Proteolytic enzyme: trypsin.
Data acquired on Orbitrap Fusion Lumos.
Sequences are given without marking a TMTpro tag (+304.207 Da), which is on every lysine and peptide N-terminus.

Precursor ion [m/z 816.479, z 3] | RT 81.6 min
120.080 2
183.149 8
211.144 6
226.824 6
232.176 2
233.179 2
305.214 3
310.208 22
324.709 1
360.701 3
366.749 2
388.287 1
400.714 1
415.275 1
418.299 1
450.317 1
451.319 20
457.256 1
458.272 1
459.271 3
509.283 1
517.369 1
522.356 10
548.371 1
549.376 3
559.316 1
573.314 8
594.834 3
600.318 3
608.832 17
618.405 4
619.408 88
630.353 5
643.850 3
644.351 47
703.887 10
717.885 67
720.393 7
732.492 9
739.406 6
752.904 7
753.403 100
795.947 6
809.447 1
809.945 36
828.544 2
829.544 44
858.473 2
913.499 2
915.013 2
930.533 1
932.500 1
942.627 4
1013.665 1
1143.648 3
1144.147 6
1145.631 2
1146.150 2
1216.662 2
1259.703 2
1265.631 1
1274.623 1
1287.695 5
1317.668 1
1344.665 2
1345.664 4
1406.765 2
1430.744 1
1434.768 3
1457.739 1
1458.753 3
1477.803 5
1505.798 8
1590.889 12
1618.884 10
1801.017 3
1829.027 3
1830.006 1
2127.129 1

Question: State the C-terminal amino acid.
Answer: K, that is, lysine.

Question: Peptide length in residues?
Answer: The peptide is 18 residues long.

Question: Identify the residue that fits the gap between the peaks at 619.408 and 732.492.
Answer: With a residue mass of 113.084, leucine or isoleucine (L/I) matches the gap of 113.084.

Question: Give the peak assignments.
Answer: 451.319: y(1) +K, 522.356: y(2) +A, 619.408: y(3) +P, 310.208: y(3)²⁺, 732.492: y(4) +L, 366.749: y(4)²⁺, 829.544: y(5) +P, 415.275: y(5)²⁺, 942.627: y(6) +L, 1013.665: y(7) +A, 720.393: b(4), 360.701: b(4)²⁺, 930.533: b(6) +PI, 509.283: b(7)²⁺ +S, 573.314: b(8)²⁺ +Q, 1216.662: b(9) +A, 608.832: b(9)²⁺, 1287.695: b(10) +A, 644.351: b(10)²⁺, 1434.768: b(11) +F, 717.885: b(11)²⁺, 1505.798: b(12) +A, 753.403: b(12)²⁺, 1618.884: b(13) +L, 809.945: b(13)²⁺, 858.473: b(14)²⁺ +P, 1829.027: b(15) +L, 915.013: b(15)²⁺, 400.714: b(5)-NH3²⁺, 913.499: b(6)-NH3, 457.256: b(6)-NH3²⁺, 600.318: b(9)-NH3²⁺, 1259.703: a(10), 1406.765: a(11), 1477.803: a(12), 1590.889: a(13), 1801.017: a(15), 183.149: internal-PI-CO, 211.144: internal-PI, 120.080: imm F, 305.214: cleaved tag

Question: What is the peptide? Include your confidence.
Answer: SGRDPISQAAFALPLPAK
ID confidence: 99%

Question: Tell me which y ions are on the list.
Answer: y1, y2, y3, y4, y5, y6 and y7.